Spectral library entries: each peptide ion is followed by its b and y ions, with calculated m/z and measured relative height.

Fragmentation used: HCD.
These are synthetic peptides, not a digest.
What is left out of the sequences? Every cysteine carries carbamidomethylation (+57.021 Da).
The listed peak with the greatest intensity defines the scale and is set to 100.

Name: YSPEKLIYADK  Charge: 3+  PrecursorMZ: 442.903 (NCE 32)
-----
147.113 (I=45) y1
248.624 (I=3) y4^2
251.103 (I=44) b2
262.140 (I=59) y2
333.177 (I=55) y3
425.755 (I=7) y7^2
490.277 (I=6) y8^2
496.240 (I=100) y4
538.803 (I=84) y9^2
582.319 (I=26) y10^2
609.324 (I=52) y5
718.377 (I=7) b6
722.408 (I=57) y6
831.461 (I=3) b7
850.503 (I=54) y7
979.546 (I=35) y8
-----

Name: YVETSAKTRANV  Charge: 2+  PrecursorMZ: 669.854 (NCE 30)
-----
263.139 (I=68) b2
392.182 (I=21) b3
459.267 (I=11) y4
474.267 (I=37) y9^2
538.788 (I=100) y10^2
560.315 (I=16) y5
588.323 (I=37) y11^2
611.315 (I=21) b11^2
688.410 (I=37) y6
759.447 (I=32) y7
846.479 (I=53) y8
947.527 (I=47) y9
1076.569 (I=84) y10
-----

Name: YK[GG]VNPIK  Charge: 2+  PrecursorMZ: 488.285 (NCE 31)
-----
147.113 (I=58) y1
260.197 (I=9) y2
357.250 (I=44) y3
406.208 (I=16) b2
471.293 (I=27) y4
505.277 (I=9) b3
570.361 (I=100) y5
619.320 (I=27) b4
716.373 (I=11) b5
812.499 (I=28) y6
-----

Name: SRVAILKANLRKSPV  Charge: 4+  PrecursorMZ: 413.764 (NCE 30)
-----
118.086 (I=4) y1
207.627 (I=2) b4^2
215.139 (I=32) y2
244.140 (I=6) b2
302.171 (I=3) y3
338.214 (I=3) y9^3
343.209 (I=14) b3
350.229 (I=1) y6^2
356.229 (I=4) b10^3
375.908 (I=8) y10^3
407.251 (I=3) y7^2
408.263 (I=4) b11^3
413.603 (I=2) y11^3
414.246 (I=100) b4
420.277 (I=4) b8^2
430.266 (I=1) y4
442.769 (I=30) y8^2
450.961 (I=9) b12^3
470.305 (I=3) y13^3
479.972 (I=33) b13^3
506.817 (I=71) y9^2
512.323 (I=5) b14^3
527.330 (I=65) b5
563.359 (I=38) y10^2
586.367 (I=2) y5
611.891 (I=2) b11^2
619.901 (I=4) y11^2
640.414 (I=18) b6
699.451 (I=2) y6
813.494 (I=5) y7
884.531 (I=13) y8
-----

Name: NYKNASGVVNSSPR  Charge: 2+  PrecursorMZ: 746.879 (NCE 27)
-----
272.172 (I=6) y2
278.114 (I=19) b2
359.204 (I=6) y3
406.208 (I=11) b3
446.236 (I=5) y4
520.251 (I=18) b4
560.279 (I=14) y5
591.289 (I=17) b5
608.326 (I=89) y12^2
659.347 (I=19) y6
678.321 (I=6) b6
689.857 (I=21) y13^2
758.416 (I=5) y7
815.437 (I=28) y8
834.410 (I=6) b8
902.469 (I=50) y9
933.479 (I=6) b9
973.506 (I=40) y10
1047.522 (I=2) b10
1087.549 (I=100) y11
1134.554 (I=1) b11
1215.644 (I=13) y12
-----

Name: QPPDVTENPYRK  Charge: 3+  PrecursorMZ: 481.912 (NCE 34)
-----
147.113 (I=6) y1
226.119 (I=3) b2
282.169 (I=41) y4^2
303.214 (I=6) y2
339.190 (I=13) y5^2
403.711 (I=3) y6^2
454.235 (I=15) y7^2
466.277 (I=18) y3
503.769 (I=13) y8^2
561.283 (I=17) y9^2
563.330 (I=100) y4
609.809 (I=50) y10^2
658.336 (I=3) y11^2
677.373 (I=50) y5
806.416 (I=30) y6
907.463 (I=40) y7
1006.532 (I=15) y8
1121.559 (I=14) y9
-----

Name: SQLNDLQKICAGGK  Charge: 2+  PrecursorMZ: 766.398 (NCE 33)
-----
147.113 (I=19) y1
204.134 (I=12) y2
216.098 (I=100) b2
261.156 (I=26) y3
329.182 (I=11) b3
332.193 (I=21) y4
492.223 (I=30) y5
558.252 (I=7) b5
602.311 (I=7) y11^2
605.308 (I=17) y6
658.853 (I=5) y12^2
733.403 (I=15) y7
861.461 (I=9) y8
974.545 (I=8) y9
1089.572 (I=5) y10
1203.615 (I=10) y11
-----

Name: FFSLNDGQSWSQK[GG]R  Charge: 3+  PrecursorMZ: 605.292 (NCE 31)
-----
175.119 (I=33) y1
295.144 (I=28) b2
382.176 (I=16) b3
409.717 (I=4) y5^2
417.257 (I=17) y2
453.233 (I=5) y6^2
517.262 (I=4) y7^2
545.315 (I=24) y3
545.773 (I=11) y8^2
603.286 (I=9) y9^2
632.347 (I=100) y4
660.308 (I=20) y10^2
716.850 (I=10) y11^2
760.366 (I=31) y12^2
818.427 (I=45) y5
833.900 (I=7) y13^2
905.459 (I=58) y6
1033.517 (I=10) y7
1090.539 (I=18) y8
1205.566 (I=7) y9
1319.609 (I=4) y10
-----